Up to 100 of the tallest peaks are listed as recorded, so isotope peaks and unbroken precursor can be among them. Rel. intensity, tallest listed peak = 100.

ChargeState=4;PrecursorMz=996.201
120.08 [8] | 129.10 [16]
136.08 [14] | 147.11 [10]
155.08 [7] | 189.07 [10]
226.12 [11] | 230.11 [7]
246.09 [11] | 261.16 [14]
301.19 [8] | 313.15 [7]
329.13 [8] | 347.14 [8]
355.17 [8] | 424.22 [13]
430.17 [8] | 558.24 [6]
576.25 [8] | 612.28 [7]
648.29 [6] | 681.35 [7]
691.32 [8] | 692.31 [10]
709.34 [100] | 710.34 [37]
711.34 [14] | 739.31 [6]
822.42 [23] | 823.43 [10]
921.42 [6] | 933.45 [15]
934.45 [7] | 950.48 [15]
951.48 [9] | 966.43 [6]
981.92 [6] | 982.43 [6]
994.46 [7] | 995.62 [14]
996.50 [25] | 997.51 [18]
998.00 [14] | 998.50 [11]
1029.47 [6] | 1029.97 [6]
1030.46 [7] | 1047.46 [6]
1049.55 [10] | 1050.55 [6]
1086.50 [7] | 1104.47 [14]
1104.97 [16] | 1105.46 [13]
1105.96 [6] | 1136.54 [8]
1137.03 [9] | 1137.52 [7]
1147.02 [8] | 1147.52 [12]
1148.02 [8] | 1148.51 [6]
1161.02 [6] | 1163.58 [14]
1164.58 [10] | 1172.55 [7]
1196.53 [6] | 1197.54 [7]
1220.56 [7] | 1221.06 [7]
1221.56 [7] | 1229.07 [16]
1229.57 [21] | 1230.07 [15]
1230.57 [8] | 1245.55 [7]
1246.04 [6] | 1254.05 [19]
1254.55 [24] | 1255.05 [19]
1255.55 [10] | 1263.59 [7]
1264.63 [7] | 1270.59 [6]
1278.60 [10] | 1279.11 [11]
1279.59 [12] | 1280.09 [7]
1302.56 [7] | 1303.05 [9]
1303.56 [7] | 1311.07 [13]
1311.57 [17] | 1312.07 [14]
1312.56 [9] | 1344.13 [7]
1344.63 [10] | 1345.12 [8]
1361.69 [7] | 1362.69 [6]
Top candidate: MGGTTQYTVNNQMVNATLMNIADNPTNVQLPGMYNK + a calcium ion in place of two protons (+37.947 Da) (site open), probable
Labelled peaks: 129.10 is y1-H2O, 136.08 is imm. Y, 147.11 is y1, 155.08 is internal-PG, 189.07 is b2, 230.11 is internal-TQ, 246.09 is b3, 261.16 is y2, 313.15 is internal-NPT, 329.13 is b4-H2O, 347.14 is b4, 355.17 is y6++, 424.22 is y3, 430.17 is b5-H2O, 558.24 is b6-H2O, 576.25 is b6, 612.28 is y5, 681.35 is y12++, 692.31 is y6-NH3, 709.34 is y6, 710.34 is y6 13C, 711.34 is y6 13C2, 739.31 is b7, 822.42 is y7, 823.43 is y7 13C, 921.42 is b9-H2O, 933.45 is y8-NH3, 934.45 is y8-NH3 13C, 950.48 is y8, 951.48 is y8 13C, 1029.47 is y18++, 1029.97 is y18++ 13C, 1049.55 is y9, 1050.55 is y9 13C, 1136.54 is y20++, 1137.03 is y20++ 13C, 1163.58 is y10, 1164.58 is y10 13C, 1220.56 is y22-NH3++, 1221.06 is y22-NH3++ 13C, 1221.56 is y22-NH3++ 13C2, 1229.07 is y22++, 1229.57 is y22++ 13C, 1230.07 is y22++ 13C2, 1230.57 is y22++ 13C3, 1264.63 is y11, 1278.60 is y23++, 1344.13 is y24++, 1344.63 is y24++ 13C, 1345.12 is y24++ 13C2, 1361.69 is y12, 1362.69 is y12 13C

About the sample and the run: Enzyme: trypsin. The data were collected using HCD fragmentation.